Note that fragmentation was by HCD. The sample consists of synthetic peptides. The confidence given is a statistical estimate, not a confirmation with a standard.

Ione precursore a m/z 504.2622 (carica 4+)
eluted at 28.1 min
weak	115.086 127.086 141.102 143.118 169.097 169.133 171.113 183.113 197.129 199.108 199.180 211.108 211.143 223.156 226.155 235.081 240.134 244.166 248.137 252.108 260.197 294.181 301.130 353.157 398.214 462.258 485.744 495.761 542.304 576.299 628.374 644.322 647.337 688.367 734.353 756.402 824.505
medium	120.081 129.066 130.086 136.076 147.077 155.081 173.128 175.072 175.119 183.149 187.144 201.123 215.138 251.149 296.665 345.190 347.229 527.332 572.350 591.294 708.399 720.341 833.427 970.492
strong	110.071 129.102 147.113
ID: SSLTNHYKIHIEEDSLK
How sure: 99%
Mods: none
Formula: C88H140N24O30
Monoisotopic mass: 2013.0167 Da
Order not shown by the fragments: T4-N5, H6-I9
Annotated peaks: 129.102: y1-H2O, 147.113: y1, 110.071: immonium H, 130.086: y1-NH3, 147.077: a2, 136.076: immonium Y, 720.341: y6, 833.427: y7, 175.072: b2, 347.229: y3, 970.492: y8, 591.294: y5, 756.402: y12²⁺, 260.197: y2, 576.299: y14³⁺, 485.744: y8²⁺, 353.157: TNH internal, 462.258: y4